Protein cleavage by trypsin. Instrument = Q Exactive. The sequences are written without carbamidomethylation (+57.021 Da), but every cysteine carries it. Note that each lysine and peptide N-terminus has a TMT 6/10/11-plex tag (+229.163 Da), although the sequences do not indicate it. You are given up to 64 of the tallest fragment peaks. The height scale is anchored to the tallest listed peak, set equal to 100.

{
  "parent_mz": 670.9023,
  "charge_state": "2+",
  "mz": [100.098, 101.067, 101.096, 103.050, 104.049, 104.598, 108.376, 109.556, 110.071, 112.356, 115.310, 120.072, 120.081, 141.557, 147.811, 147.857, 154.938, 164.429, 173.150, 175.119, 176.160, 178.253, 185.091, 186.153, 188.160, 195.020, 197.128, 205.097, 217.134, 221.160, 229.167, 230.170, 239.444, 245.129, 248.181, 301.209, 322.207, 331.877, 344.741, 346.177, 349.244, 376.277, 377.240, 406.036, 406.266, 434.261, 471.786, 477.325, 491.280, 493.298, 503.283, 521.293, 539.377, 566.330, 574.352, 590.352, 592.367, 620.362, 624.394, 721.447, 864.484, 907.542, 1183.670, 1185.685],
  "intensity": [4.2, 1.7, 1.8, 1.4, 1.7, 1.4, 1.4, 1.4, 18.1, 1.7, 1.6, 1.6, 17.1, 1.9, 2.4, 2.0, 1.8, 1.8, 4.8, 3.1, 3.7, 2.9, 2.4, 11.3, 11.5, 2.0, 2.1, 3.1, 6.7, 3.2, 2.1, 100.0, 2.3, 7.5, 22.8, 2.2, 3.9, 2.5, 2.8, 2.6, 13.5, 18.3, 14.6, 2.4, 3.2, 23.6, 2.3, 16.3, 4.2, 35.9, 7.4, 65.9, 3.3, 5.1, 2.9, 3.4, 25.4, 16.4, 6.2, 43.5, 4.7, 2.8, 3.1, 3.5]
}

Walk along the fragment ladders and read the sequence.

For the precursor at m/z 670.9023 in charge state 2+, the neutral mass is 1339.790 Da.

We read the y series from the C-terminus, starting from water plus a proton (19.018):
y1 376.277: +357.259 = K(+229.16)
y2 477.325: +101.048 = T
y3 624.394: +147.069 = F
y4 721.447: +97.053 = P
y? 907.542: +186.095 = possibly W, or S + V (order not shown)
MH+ minus the last y ion: 433.26 = possibly F + G, after taking off the terminal +229.16 (order not shown)

Start at 1.007 (a proton) and follow the b series from the N-terminus:
b1 377.240: +376.233 = F with the terminal +229.16
b2 434.261: +57.021 = G
b3 521.293: +87.032 = S
b4 620.362: +99.069 = V
b6 864.484: +244.122 = possibly F + P, or L/I + M (order not shown)
Difference between MH+ less water and the last b ion: 458.30 = possibly K(+229.16) + T (order not shown)

The peptide FGSVPFTK is the match, with a theoretical mass of 1339.791 Da.

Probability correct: 99%
Interpreted peaks:
* 120.081 = immonium F
* 197.128 = internal VP
* 217.134 = internal PF-CO
* 230.170 = cleaved tag
* 245.129 = internal PF
* 346.177 = internal PFT
* 349.244 = a1
* 376.277 = y1
* 377.240 = b1
* 406.266 = a2
* 434.261 = b2
* 477.325 = y2
* 493.298 = a3
* 503.283 = b3-H2O
* 521.293 = b3
* 592.367 = a4
* 620.362 = b4
* 624.394 = y3
* 721.447 = y4
* 864.484 = b6
* 907.542 = y6